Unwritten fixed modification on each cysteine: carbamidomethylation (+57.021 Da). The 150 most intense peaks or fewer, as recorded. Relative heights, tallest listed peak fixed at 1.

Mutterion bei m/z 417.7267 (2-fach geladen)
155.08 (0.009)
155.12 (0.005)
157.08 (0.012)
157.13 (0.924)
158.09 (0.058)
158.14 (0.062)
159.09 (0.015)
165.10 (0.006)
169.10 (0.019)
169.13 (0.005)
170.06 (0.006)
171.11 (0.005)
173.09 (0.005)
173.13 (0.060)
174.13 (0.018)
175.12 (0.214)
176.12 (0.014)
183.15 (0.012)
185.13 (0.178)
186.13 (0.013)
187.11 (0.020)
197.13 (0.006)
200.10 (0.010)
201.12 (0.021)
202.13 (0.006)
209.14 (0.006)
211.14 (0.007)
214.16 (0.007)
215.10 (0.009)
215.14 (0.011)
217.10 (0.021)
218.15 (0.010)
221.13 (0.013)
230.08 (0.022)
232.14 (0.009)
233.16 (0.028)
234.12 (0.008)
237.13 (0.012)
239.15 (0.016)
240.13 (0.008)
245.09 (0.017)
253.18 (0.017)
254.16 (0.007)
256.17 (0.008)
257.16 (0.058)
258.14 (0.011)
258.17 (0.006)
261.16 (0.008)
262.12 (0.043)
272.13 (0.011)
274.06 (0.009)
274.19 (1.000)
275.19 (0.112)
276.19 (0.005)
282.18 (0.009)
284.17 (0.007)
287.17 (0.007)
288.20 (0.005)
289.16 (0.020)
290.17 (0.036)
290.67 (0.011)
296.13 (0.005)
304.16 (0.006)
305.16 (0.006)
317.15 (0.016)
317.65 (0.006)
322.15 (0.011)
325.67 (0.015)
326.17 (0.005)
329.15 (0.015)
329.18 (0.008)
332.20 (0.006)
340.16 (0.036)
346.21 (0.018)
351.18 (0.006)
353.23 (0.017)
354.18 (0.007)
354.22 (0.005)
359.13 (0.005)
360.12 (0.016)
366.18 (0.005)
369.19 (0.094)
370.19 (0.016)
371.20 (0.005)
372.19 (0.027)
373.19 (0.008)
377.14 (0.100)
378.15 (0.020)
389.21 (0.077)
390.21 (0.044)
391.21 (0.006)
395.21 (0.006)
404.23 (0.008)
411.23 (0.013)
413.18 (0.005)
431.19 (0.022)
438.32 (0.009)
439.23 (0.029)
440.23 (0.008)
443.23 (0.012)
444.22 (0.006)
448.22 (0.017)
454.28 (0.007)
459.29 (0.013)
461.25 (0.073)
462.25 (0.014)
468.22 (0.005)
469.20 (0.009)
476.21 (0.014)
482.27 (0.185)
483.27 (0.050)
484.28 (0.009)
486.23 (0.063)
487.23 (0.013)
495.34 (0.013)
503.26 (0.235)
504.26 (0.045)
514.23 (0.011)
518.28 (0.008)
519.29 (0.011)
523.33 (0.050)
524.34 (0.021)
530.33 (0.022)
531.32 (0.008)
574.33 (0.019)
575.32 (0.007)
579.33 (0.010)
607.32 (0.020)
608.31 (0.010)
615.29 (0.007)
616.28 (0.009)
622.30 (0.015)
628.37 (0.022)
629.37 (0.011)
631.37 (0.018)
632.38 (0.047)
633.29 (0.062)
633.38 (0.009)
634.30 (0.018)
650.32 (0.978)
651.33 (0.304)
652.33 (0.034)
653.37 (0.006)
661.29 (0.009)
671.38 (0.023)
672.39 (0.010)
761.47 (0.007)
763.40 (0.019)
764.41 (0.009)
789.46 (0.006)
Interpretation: AIFNDVR
Estimated probability: 99%
Chemical formula: C37H59N11O11
Error: -0.8 ppm
Share of listed intensity explained: 74%
Backbone bonds with an ion: 6 of 6
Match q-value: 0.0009
Observed mass: 833.439 Da
Order taken from the database: none
Marked peaks: 157.13 a2, 158.09 y1-NH3, 158.14 a2 M+1, 175.12 y1, 176.12 y1 M+1, 185.13 b2, 186.13 b2 M+1, 187.11 int(DV-CO), 215.10 int(DV), 230.08 int(ND), 233.16 int(IF-CO), 234.12 int(FN-CO), 256.17 y2-H2O, 257.16 y2-NH3, 258.17 y2-NH3 M+1, 261.16 int(IF), 262.12 int(FN), 274.19 y2, 275.19 y2 M+1, 276.19 y2 M+2, 317.15 y5-NH3 2+, 317.65 y5-NH3 2+ M+1, 325.67 y5 2+, 326.17 y5 2+ M+1, 329.15 int(NDV), 332.20 b3, 371.20 y3-H2O, 372.19 y3-NH3, 377.14 int(FND), 378.15 int(FND) M+1, 389.21 y3, 476.21 int(FNDV), 486.23 y4-NH3, 487.23 y4-NH3 M+1, 503.26 y4, 504.26 y4 M+1, 633.29 y5-NH3, 634.30 y5-NH3 M+1, 650.32 y5, 651.33 y5 M+1, 652.33 y5 M+2, 763.40 y6, 764.41 y6 M+1
Likely interfering peptide: RPDLPPIATGGR/3 at m/z 417.24, with 232.14 y2, 254.16 b2, 289.16 y3, 369.19 b3, 390.21 y4, 461.25 y5, 482.27 b4, 574.33 y6, 579.33 b5, 671.38 y7, 789.46 b7

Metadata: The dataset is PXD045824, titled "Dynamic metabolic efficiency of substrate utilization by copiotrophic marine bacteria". Species listed for the study: Alteromonas macleodii and Ruegeria pomeroyi DSS-3. Recorded for this sample: strain: DSS-3; material: cells; medium: acetate. Cleaved with trypsin. The instrument used was Orbitrap Fusion.